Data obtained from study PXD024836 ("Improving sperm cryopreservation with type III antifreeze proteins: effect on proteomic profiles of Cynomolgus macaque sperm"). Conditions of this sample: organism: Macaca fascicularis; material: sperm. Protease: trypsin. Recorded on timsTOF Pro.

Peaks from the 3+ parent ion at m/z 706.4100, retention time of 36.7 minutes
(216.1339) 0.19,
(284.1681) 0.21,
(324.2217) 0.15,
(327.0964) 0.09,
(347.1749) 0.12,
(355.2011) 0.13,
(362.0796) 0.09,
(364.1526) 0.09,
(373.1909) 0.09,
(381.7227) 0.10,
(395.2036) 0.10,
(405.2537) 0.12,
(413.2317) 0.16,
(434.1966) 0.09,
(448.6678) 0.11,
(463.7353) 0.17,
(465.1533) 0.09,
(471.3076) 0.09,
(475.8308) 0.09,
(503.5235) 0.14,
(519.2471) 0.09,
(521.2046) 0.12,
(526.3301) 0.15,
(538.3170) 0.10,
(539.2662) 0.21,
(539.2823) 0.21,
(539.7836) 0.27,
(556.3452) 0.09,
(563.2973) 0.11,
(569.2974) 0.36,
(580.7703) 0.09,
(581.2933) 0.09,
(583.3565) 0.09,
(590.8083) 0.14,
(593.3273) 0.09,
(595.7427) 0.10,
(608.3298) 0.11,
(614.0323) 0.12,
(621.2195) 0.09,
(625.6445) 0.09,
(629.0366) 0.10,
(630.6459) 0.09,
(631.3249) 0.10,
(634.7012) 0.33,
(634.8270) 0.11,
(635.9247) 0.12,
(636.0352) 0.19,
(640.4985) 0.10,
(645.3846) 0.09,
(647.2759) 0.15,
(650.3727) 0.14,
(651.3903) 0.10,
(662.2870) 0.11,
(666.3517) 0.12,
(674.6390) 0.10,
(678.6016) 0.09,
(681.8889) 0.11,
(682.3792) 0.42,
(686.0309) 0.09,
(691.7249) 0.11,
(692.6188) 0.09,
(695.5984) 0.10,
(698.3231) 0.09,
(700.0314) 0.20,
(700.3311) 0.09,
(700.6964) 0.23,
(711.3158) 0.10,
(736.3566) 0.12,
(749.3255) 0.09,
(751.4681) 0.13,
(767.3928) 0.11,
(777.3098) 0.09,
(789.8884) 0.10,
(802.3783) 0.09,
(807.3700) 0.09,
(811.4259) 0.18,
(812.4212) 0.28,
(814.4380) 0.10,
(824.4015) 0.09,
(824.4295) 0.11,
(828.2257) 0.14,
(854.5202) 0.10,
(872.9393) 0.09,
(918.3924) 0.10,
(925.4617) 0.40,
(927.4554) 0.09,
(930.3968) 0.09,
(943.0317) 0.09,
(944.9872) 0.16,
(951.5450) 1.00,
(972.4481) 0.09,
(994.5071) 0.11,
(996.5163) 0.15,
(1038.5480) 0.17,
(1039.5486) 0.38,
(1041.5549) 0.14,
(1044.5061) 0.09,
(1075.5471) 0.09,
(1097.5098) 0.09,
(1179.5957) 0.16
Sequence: SKPTTLKPIILNEIVDAHK
Confidence: very likely, 90%
Other contenders: none in contention
Modified residues: none
Molecular formula: C96H165N25O28
Monoisotopic mass: 2116.2256 Da
Bond coverage: 8 of 18
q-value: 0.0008
Measured neutral mass: 2116.208 Da
Order taken from the database: S1-K2, P3-I10, V15-D16, H18-K19
Fragment assignments: 284.1681 y2, 355.2011 y3, 569.2974 y5, 682.3792 y6, 811.4259 y7, 925.4617 y8, 1038.5480 y9, 951.5450 y17++, 634.7012 y17+++, 216.1339 b2, 943.0317 y17-NH3++, 645.3846 b12-NH3++, 324.2217 internal PII, 413.2317 internal PTTL